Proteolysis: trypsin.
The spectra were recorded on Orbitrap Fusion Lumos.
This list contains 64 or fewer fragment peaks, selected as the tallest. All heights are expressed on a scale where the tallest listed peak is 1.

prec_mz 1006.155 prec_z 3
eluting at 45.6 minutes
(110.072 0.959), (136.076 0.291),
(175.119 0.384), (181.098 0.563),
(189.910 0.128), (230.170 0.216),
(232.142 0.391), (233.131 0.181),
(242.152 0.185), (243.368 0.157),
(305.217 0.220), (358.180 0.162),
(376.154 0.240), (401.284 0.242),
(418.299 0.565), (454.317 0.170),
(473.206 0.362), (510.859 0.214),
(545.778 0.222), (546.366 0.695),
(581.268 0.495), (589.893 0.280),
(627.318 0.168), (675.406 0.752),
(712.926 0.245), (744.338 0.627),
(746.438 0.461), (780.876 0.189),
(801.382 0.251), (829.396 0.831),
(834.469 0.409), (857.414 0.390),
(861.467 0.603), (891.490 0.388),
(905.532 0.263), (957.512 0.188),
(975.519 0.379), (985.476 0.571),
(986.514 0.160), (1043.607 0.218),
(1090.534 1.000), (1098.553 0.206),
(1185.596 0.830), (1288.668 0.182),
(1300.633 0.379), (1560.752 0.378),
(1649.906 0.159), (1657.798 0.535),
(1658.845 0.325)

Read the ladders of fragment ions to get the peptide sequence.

From precursor m/z 1006.155 and charge 3+, the neutral mass comes to 3015.443 Da.

The y ions, taken from the C-terminus, build up from water plus a proton (19.018):
y1 175.119: +156.101 = R
y2 232.142: +57.023 = G
y? 581.268: +349.126 = a gap, perhaps W + Y
y? 744.338: +163.070 = Y
y? 857.414: +113.076 = L/I
y? 985.476: +128.062 = Q
y? 1098.553: +113.077 = L/I
y? 1185.596: +87.043 = S
y? 1300.633: +115.037 = D
y? 1560.752: +260.119 = a gap, perhaps L/I + M(+15.99), or P + Y
y? 1657.798: +97.046 = P
The last y ion falls 1358.65 short of MH+, which corresponds to a stretch of undetermined residues

With a proton (1.007) as the starting point, the b ladder from the N-terminus reads:
b1 418.299: +417.292 = L/I with the terminal +304.21
b2 546.366: +128.067 = Q
b3 675.406: +129.040 = E
b4 746.438: +71.032 = A
b5 861.467: +115.029 = D
b6 975.519: +114.052 = N
b7 1090.534: +115.015 = D

Given the precursor mass, the b ion at 1090.534 and the y ion at 1657.798 break bonds that are 269.13 apart: a stretch of undetermined residues

What the steps support is [+304.2071]-LQEADND[269.13]P[260.119]DSLQLY[349.126]GR; they leave the rest open. I and L are not distinguished.

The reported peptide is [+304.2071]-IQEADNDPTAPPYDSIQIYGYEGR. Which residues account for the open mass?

Gap 269.13 -> PTA (269.138)
Gap 260.119 -> PY (260.116)
Gap 349.126 -> GYE (349.127)
Its calculated mass is 3015.442 Da, and the precursor gives 3015.443.

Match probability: 0.99
Peak labels: 136.076: imm. Y, 175.119: y(1), 181.098: y(3)^2, 232.142: y(2), 242.152: internal IQ, 305.217: intact tag, 358.180: internal PPY, 376.154: internal PYD, 418.299: b(1), 473.206: internal PPYD, 546.366: b(2), 581.268: y(5), 627.318: internal PTAPPY, 675.406: b(3), 744.338: y(6), 746.438: b(4), 780.876: y(13)^2, 829.396: y(14)^2, 857.414: y(7), 861.467: b(5), 957.512: b(6)-H2O, 975.519: b(6), 985.476: y(8), 1090.534: b(7), 1098.553: y(9), 1185.596: y(10), 1300.633: y(11), 1560.752: y(13), 1657.798: y(14)